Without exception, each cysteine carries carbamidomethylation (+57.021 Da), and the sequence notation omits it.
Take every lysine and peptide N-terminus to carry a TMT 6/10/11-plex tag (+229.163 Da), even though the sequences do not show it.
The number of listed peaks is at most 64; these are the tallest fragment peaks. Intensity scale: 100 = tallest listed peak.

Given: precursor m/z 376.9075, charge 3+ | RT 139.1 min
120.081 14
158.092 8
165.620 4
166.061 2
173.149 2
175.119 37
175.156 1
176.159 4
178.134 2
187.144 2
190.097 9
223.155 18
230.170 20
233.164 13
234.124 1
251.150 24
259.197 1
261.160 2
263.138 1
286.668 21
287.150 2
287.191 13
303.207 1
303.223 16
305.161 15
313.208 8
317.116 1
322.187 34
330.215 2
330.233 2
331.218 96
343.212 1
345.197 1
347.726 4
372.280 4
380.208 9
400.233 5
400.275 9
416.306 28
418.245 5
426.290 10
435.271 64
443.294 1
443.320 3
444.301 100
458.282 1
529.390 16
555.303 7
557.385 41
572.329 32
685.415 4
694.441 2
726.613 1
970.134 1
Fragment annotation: imm F (120.081), y1-NH3 (158.092), y1 (175.119), internal IH-CO (223.155), intact tag (230.170), internal LF-CO (233.164), internal IH (251.150), internal LF (261.160), y4++ (286.668), a1 (303.223), y2-NH3 (305.161), y2 (322.187), b1 (331.218), y5++ (343.212), b4++ (347.726), a2 (416.306), y3-NH3 (418.245), b2-H2O (426.290), y3 (435.271), b2 (444.301), a3 (529.390), y4-NH3 (555.303), b3 (557.385), y4 (572.329), y5 (685.415), b4 (694.441)
Matches: {"TLIHLFR": "very high"}
Mods: only the fixed ones | Calculated mass: 1127.7018 Da | Share of listed intensity explained: 87% | Taxon: Homo sapiens | Stretches of unproven order: none

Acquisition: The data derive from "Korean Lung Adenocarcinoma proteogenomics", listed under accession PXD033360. Species of origin: Homo sapiens. Proteins were subjected to digestion with trypsin. Spectra were recorded on Q Exactive using HCD fragmentation.